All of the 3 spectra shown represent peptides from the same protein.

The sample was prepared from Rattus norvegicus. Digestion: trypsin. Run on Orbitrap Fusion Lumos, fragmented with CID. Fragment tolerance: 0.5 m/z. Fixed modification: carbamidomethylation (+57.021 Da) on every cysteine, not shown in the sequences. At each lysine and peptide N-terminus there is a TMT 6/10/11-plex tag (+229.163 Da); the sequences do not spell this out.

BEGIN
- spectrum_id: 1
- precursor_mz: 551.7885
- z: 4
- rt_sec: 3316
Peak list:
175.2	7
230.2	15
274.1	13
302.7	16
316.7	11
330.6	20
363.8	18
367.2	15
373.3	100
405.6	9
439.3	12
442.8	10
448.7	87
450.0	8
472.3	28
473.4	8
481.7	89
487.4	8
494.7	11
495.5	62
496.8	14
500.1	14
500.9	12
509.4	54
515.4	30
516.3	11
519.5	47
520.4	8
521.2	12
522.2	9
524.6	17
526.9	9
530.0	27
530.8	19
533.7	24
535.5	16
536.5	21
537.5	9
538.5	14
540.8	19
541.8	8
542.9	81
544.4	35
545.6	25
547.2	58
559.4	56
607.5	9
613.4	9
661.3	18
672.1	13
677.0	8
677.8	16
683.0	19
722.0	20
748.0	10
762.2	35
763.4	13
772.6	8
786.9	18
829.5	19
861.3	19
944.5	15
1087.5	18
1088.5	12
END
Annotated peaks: 481.7 b(8)+++, 448.7 b(7)+++, 495.5 b(4)++ or y(8)++, 547.2 y(4), 559.4 b(5)++, 762.2 y(6), 544.4 y(9)++, 515.4 b(9)+++, 722.0 b(8)++, 829.5 b(10)++, 861.3 y(7), 661.3 y(5), 786.9 y(11)++, 1087.5 y(9), 367.2 b(1), 274.1 y(4)++, 763.4 y(6) M+1, 1088.5 y(9) M+1, 316.7 b(3)++, 450.0 y(3), 772.6 b(9)++, 487.4 y(8)-NH3++, 175.2 y(1)
Shortlist:
1) HQHKQPEVTNPCDR, 99%

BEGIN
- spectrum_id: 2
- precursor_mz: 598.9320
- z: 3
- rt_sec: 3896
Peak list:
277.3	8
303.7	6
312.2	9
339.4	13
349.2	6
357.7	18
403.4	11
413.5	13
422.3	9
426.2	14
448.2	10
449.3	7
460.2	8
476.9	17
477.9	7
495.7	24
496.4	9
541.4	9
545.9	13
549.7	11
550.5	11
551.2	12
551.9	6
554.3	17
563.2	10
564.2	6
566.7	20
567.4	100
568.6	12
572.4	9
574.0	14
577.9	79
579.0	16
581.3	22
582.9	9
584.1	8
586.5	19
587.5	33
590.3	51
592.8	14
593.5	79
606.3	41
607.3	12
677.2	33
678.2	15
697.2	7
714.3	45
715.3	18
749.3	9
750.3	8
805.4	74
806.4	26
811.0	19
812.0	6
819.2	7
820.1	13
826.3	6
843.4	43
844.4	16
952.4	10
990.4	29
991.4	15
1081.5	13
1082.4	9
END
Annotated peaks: 805.4 b(5), 714.3 y(5), 843.4 y(6), 606.3 b(3), 677.2 b(4), 990.4 y(7), 806.4 b(5) M+1, 495.7 y(7)++, 811.0 b(11)++, 715.3 y(5) M+1, 357.7 y(5)++, 554.3 y(4), 476.9 b(6)++, 844.4 y(6) M+1, 991.4 y(7) M+1, 678.2 b(4) M+1, 426.2 y(3), 1081.5 b(7), 607.3 b(3) M+1, 952.4 b(6), 312.2 y(2), 541.4 b(7)++, 1082.4 b(7) M+1, 422.3 y(6)++, 697.2 y(5)-NH3, 303.7 b(3)++, 826.3 y(6)-NH3
Shortlist:
1) CSEAQFECQNHR, 99%

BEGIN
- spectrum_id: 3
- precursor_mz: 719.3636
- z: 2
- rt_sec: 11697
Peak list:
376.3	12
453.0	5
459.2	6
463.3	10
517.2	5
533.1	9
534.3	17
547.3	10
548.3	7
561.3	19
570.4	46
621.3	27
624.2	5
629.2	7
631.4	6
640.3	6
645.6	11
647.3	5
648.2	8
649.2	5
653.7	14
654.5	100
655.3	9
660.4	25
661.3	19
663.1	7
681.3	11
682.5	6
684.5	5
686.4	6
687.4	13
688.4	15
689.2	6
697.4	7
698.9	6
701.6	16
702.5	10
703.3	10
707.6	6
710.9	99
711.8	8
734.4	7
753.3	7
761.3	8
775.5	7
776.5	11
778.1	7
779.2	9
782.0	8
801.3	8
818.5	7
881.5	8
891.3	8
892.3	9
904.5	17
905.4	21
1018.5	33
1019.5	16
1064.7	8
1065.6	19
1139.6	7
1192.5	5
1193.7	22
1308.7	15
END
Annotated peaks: 660.4 b(4), 534.3 y(4), 904.5 b(6), 547.3 b(3), 1064.7 b(7), 891.3 y(7), 761.3 y(6)-NH3, 775.5 b(5), 1192.5 b(8), 517.2 y(4)-NH3
Shortlist:
1) AFVLDECQNL, 99%

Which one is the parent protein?
Prolow-density lipoprotein receptor-related protein 1 (Lrp1, G3V928).